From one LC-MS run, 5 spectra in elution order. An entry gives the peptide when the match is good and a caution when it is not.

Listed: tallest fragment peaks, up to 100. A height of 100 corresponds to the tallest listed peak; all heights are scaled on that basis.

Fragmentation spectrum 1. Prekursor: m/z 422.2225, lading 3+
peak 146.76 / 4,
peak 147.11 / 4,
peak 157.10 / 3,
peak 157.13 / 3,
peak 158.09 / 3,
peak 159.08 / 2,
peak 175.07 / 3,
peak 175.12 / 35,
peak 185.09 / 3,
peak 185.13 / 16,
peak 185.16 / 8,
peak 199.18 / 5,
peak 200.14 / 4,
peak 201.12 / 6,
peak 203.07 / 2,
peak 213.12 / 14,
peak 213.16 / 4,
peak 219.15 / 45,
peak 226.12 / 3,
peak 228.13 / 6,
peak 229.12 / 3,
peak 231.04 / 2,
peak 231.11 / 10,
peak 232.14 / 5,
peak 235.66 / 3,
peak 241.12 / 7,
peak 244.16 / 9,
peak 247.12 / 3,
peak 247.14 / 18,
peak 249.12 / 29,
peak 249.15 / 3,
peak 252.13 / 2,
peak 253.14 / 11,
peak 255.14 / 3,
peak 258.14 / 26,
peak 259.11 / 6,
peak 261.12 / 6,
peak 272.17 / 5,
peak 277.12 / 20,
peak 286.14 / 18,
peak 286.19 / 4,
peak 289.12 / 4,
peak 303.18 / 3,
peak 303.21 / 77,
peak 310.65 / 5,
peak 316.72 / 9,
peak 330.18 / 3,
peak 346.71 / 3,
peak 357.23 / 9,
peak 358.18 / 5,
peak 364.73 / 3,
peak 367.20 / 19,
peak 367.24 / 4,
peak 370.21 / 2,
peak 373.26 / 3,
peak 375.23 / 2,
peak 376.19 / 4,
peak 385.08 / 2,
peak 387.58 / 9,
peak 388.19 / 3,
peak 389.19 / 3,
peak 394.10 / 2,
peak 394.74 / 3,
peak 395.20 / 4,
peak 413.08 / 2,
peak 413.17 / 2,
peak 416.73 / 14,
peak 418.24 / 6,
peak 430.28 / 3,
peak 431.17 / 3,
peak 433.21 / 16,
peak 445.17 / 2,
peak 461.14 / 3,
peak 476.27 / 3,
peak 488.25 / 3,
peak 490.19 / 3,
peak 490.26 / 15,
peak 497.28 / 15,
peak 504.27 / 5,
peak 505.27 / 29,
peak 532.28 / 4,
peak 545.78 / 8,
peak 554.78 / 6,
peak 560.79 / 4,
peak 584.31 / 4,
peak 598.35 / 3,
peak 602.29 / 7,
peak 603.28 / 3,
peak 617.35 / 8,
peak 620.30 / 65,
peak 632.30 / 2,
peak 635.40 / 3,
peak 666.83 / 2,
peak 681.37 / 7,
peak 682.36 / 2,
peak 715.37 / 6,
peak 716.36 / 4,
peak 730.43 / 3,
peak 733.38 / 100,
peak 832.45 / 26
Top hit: (+57.02)-VEFVLDSDKR (prob. 90%)
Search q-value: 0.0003
Observed mass: 1263.646 Da
Peaks accounted for:
b1: 157.10
y1-NH3: 158.09
int. DS-CO: 175.07
y1: 175.12
int. VL-CO: 185.16
int. LD-CO: 201.12
int. DS: 203.07
int. VL: 213.16
int. FV-CO: 219.15
int. LD: 229.12
int. FV: 247.14
int. EF-CO: 249.12
y4(2+): 253.14
a2: 258.14
int. EF-H2O: 259.11
int. EF: 277.12
b2: 286.14
y2-NH3: 286.19
y2: 303.21
y5(2+): 310.65
y6(2+): 367.20
int. EFV: 376.19
y7(2+): 416.73
y3: 418.24
int. LDSD: 431.17
b3: 433.21
y4-NH3: 488.25
y8(2+): 490.26
y4: 505.27
b4: 532.28
b9(2+): 545.78
y9(2+): 554.78
y5-H2O: 602.29
y5-NH3: 603.28
y5: 620.30
y6-H2O: 715.37
y6-NH3: 716.36
y6: 733.38
y7: 832.45

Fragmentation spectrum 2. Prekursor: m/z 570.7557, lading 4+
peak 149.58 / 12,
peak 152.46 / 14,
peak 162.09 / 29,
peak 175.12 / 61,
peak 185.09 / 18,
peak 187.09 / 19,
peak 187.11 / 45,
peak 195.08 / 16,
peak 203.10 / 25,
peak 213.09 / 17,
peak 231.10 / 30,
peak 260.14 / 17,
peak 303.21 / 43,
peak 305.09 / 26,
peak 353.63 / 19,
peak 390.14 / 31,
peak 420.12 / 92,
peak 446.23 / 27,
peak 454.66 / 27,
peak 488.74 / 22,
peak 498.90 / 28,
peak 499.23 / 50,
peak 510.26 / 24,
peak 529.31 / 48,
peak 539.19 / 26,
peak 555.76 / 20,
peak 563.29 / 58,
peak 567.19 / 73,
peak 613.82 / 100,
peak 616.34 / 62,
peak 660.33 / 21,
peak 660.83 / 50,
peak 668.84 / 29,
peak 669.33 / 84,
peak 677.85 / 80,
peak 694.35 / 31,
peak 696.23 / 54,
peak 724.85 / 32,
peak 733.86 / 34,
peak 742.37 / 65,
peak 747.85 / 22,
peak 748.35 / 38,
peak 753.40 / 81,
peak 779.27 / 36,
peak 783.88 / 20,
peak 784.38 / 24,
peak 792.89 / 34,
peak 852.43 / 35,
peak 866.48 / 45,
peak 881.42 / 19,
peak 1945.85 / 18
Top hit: (+57.02)-SC(+57.02)DFETEQTC(+57.02)VLHSPEKR (prob. 90%)
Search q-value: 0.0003
Observed mass: 2278.994 Da
Peaks accounted for:
y1: 175.12
int. SP: 185.09
int. ET-CO: 203.10
int. ET-H2O: 213.09
int. ET: 231.10
y2: 303.21
b2: 305.09
b3: 420.12
y4: 529.31
a4: 539.19
y9(2+): 563.29
b4: 567.19
y10(2+): 613.82
y5: 616.34
y11-H2O(2+): 668.84
y11-NH3(2+): 669.33
y11(2+): 677.85
b5: 696.23
y12(2+): 742.37
y6: 753.40
b6-H2O: 779.27
y13-H2O(2+): 783.88
y13-NH3(2+): 784.38
y13(2+): 792.89
y7: 866.48

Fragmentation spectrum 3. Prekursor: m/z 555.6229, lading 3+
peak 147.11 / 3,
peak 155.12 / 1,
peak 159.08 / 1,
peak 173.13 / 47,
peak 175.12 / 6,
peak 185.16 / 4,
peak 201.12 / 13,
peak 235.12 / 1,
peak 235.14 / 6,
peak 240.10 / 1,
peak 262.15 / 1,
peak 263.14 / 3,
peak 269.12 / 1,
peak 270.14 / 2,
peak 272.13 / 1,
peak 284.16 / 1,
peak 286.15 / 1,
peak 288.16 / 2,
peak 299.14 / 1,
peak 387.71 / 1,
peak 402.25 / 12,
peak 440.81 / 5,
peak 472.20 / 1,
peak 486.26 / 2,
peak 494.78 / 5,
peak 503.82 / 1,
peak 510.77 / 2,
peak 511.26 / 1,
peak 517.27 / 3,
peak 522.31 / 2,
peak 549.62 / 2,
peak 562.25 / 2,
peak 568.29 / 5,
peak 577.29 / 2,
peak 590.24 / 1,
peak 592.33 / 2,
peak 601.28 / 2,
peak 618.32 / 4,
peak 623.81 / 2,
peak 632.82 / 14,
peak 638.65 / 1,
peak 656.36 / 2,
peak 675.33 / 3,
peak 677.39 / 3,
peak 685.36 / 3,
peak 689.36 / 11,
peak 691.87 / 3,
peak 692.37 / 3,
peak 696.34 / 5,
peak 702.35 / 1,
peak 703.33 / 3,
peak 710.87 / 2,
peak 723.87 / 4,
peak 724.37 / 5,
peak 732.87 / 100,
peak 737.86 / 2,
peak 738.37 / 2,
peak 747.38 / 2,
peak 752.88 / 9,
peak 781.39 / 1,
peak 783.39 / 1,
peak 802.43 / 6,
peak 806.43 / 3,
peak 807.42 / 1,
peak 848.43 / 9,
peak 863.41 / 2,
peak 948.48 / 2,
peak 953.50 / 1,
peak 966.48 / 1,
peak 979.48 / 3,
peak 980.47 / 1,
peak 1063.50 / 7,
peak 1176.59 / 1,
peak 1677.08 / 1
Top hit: SLSIERPTYTN(+0.98)LNR (prob. 98%)
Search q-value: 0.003
Protein: Tubulin alpha-2 chain (TUBA2, B9DGT7)
Residues: 216-229
Observed mass: 1663.847 Da
Peaks accounted for:
a2: 173.13
y1: 175.12
b2: 201.12
b3-H2O: 270.14
y2-NH3: 272.13
b3: 288.16
y3: 402.25
int. SIER: 486.26
y4: 517.27
prec-H2O(3+): 549.62
y9(2+): 568.29
y5: 618.32
y10(2+): 632.82
y11(2+): 689.36
y12-H2O(2+): 723.87
y12-NH3(2+): 724.37
y12(2+): 732.87
y8: 979.48

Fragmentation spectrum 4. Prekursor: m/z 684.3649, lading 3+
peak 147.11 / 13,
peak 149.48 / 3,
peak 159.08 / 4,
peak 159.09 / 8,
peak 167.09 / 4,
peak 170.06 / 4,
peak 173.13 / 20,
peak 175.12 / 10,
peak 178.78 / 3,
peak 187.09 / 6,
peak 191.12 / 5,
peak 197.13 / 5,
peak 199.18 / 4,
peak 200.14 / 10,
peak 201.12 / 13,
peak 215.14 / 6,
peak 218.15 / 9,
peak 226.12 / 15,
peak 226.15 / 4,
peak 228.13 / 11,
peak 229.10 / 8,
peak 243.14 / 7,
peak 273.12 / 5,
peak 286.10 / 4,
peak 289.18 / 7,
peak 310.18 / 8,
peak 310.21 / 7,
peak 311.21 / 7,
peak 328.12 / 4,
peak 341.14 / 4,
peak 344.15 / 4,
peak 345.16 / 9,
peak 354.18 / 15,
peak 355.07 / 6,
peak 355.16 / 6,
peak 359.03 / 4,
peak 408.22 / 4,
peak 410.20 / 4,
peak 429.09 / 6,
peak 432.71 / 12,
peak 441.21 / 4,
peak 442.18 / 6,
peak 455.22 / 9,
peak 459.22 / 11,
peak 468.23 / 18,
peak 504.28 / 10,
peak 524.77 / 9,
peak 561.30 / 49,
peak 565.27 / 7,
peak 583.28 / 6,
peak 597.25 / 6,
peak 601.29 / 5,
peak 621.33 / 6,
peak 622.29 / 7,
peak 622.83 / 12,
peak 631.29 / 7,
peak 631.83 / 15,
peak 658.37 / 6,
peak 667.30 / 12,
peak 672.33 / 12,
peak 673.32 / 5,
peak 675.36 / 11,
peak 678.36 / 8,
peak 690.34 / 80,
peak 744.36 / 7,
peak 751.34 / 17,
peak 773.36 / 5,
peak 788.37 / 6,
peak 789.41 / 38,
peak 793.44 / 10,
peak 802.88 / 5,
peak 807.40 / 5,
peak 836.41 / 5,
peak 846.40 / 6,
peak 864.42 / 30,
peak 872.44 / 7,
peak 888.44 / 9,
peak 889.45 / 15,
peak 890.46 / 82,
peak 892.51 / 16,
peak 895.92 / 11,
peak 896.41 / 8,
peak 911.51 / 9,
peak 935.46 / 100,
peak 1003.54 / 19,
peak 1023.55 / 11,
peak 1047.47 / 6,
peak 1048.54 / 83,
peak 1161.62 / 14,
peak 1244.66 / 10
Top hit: (+57.02)-AVAEHGELALITVEGSQAAK (prob. 45%) or AVAEH(+57.02)GELALITVEGSQAAK (prob. 10%)
These differ only in where the modification sits.
Observed mass: 2050.073 Da
Peaks accounted for (best match):
y1: 147.11
int. IT-H2O: 197.13
a2: 200.14
y2-NH3: 201.12
int. IT: 215.14
y2: 218.15
b2: 228.13
y3: 289.18
int. GSQA: 344.15
b4-H2O: 410.20
b8(2+): 432.71
b9-H2O(2+): 459.22
b9(2+): 468.23
y5: 504.28
b10(2+): 524.77
y6: 561.30
b5: 565.27
b6: 622.29
b12-H2O(2+): 622.83
y7-H2O: 672.33
prec-H2O(3+): 678.36
y7: 690.34
b7: 751.34
y8: 789.41
b8-H2O: 846.40
b8: 864.42
y9-H2O: 872.44
y9: 890.46
b9: 935.46
y10: 1003.54
b10: 1048.54
b11: 1161.62
b12-H2O: 1244.66

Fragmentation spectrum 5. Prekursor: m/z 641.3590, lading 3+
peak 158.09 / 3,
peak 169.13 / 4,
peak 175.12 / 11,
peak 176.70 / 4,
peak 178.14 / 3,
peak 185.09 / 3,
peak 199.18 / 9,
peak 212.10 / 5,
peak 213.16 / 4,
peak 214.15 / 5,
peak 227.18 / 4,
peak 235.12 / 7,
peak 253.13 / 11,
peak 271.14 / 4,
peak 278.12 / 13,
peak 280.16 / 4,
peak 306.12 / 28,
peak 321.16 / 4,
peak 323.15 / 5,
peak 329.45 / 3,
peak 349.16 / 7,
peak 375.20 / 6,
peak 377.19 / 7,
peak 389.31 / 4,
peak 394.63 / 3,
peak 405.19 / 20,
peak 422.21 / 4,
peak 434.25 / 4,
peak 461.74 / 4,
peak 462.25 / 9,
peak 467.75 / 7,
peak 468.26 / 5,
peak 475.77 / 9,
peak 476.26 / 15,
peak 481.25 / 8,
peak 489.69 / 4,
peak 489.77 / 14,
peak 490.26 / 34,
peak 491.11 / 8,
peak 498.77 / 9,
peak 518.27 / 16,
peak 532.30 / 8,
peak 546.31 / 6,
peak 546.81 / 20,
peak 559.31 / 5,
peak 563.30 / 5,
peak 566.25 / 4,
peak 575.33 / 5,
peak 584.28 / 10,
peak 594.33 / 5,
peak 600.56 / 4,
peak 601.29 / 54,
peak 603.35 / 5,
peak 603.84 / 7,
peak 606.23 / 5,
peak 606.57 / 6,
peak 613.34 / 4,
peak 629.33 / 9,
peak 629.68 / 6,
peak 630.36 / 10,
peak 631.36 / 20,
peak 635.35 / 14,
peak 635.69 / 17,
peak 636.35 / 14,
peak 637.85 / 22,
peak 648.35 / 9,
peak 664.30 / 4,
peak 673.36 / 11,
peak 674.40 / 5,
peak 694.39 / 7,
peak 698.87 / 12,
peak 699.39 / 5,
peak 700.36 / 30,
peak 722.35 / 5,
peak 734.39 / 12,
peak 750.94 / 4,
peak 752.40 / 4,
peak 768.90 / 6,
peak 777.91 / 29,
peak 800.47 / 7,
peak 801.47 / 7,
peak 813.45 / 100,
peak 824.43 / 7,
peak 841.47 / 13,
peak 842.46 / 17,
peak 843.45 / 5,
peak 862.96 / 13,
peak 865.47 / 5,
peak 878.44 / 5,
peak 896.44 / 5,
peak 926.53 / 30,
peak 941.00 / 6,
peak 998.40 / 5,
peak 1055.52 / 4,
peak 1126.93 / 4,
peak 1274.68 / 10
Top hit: QH(+57.02)VIIPNHILVPEAER (prob. 70%)
Observed mass: 1921.055 Da
Peaks accounted for:
y1-NH3: 158.09
y1: 175.12
int. II-CO: 199.18
int. PN: 212.10
int. VI: 213.16
int. II: 227.18
b2-NH3: 306.12
b2: 323.15
int. PNH: 349.16
y3: 375.20
b3-NH3: 405.19
b3: 422.21
int. IPNH: 462.25
b8-H2O(2+): 489.77
b8-NH3(2+): 490.26
b8(2+): 498.77
b4-NH3: 518.27
y9(2+): 532.30
b9-H2O(2+): 546.31
b9-NH3(2+): 546.81
int. PNHIL: 575.33
y5: 601.29
y11-NH3(2+): 629.33
b5-NH3: 631.36
prec-H2O(3+): 635.35
prec-NH3(3+): 635.69
y11(2+): 637.85
y12(2+): 694.39
y6: 700.36
y14(2+): 800.47
y7: 813.45
b7-H2O: 841.47
b7-NH3: 842.46
b15-H2O(2+): 865.47
y8: 926.53
y11: 1274.68

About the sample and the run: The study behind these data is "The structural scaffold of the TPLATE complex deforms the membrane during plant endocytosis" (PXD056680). The sample under study is from Arabidopsis thaliana. Purified TPLATE complex crosslinked with DSSO in solution, reduced, alkylated, Trypsin/LysC digested; nanoLC on 50 cm μPAC C18 column, Orbitrap Fusion Lumos data-dependent acquisition with stepped HCD. Digestion protease: trypsin.